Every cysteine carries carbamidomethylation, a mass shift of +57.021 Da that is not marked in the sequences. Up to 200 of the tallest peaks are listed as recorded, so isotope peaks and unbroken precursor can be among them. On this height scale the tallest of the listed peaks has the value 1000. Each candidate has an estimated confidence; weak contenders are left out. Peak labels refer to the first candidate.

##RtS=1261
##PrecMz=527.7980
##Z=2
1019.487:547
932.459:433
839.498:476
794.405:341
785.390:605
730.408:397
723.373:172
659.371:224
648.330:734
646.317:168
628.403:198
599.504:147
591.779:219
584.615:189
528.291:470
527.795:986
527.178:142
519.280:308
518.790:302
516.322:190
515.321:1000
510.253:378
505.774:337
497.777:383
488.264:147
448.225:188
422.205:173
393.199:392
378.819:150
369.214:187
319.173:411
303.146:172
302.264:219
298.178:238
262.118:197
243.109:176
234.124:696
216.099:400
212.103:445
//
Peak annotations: 216.099: b2, 369.214: internal PK(lac)A, 515.321: y4, 516.322: y4 iso1, 518.790: p-H2O 2+, 519.280: p-NH3 2+, 527.795: p 2+, 628.403: y5, 839.498: y7
Top candidate: SQPNIPK(lac)AK
Estimated confidence: very low
Measured neutral mass: 1053.581 Da

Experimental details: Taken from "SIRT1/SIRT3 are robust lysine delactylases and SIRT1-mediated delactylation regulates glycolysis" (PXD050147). The analysed material came from Homo sapiens. Conditions of this sample: strain: HepG2; material: cells; health: hepatoblastoma; genotype: SIRT1 knockout; extract: lysine lactylation peptide enrichment (pan anti-Kla). Digestion was done with trypsin. MS2 spectra: HCD, acquired on Q Exactive HF.